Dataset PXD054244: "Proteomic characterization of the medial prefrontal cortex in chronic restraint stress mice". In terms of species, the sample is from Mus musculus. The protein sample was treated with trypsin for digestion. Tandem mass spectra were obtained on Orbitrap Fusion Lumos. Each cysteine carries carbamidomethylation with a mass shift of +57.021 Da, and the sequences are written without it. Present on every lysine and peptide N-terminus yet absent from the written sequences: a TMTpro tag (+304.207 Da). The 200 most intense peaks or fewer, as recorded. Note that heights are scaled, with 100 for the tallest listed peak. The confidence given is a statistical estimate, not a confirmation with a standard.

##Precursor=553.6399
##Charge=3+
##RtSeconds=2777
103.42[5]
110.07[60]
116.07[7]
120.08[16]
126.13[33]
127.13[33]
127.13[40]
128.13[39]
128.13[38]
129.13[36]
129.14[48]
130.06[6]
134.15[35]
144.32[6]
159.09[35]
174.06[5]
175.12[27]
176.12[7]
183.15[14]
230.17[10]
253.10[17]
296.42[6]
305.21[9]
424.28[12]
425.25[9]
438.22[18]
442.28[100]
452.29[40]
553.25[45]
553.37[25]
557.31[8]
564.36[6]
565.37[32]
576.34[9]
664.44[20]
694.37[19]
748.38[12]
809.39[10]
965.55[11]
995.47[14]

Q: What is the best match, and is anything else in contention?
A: FLVWDHDPIGR
Confidence: secure
Other contenders: nothing close

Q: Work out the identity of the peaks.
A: H immonium 110.07, F immonium 120.08, reporter ion 126.13, reporter ion 127.13, reporter ion 127.13, reporter ion 128.13, reporter ion 128.13, reporter ion 129.13, reporter ion 129.14, reporter ion 134.15, W immonium 159.09, y1 175.12, y1 M+1 176.12, internal DH 253.10, a1 424.28, y4-NH3 425.25, y4 442.28, b1 452.29, y5 557.31, b2 565.37, b3 664.44, y6 694.37, y7 809.39, b5 965.55, y8 995.47

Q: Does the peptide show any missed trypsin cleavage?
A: No site was missed.